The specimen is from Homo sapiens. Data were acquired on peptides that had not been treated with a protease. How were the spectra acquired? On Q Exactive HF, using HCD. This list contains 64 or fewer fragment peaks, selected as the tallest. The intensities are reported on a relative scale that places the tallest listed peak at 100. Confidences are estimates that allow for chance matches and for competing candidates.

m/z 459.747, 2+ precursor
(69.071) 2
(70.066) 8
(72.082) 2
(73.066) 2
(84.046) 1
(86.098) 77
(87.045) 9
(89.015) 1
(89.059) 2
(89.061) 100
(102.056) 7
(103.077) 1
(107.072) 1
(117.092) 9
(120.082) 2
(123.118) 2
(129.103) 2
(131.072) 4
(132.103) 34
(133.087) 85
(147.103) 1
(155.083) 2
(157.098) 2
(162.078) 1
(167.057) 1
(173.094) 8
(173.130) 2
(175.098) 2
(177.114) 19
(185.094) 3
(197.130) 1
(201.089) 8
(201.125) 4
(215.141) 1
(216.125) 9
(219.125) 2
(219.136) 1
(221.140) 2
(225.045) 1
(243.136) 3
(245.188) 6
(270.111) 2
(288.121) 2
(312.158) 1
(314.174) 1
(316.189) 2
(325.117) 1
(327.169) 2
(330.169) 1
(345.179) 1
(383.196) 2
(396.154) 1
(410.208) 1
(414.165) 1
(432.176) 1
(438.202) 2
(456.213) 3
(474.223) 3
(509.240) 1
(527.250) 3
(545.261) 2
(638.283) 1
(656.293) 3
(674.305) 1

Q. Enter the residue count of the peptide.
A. Peptide length = 9 residues.

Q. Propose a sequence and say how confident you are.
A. AESGSLEIL
Confidence: confident

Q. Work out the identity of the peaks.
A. 132.103 [y1] | 245.188 [y2] | 201.089 [b2] | 288.121 [b3] | 432.176 [b5] | 545.261 [b6] | 674.305 [b7] | 270.111 [b3-H2O] | 414.165 [b5-H2O] | 527.250 [b6-H2O] | 656.293 [b7-H2O] | 173.094 [a2] | 312.158 [internal SLE-H2O] | 330.169 [internal SLE] | 345.179 [internal SGSL] | 84.046 [immonium E-H2O] | 86.098 [immonium L/I] | 102.056 [immonium E]

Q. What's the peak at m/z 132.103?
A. m/z 132.103 is y1: the last residue (L), charge 1+.

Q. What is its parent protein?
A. Protein fem-1 homolog A (FEM1A, Q9BSK4), residues 191 to 199.

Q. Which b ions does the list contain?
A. b2, b3, b5, b6 and b7.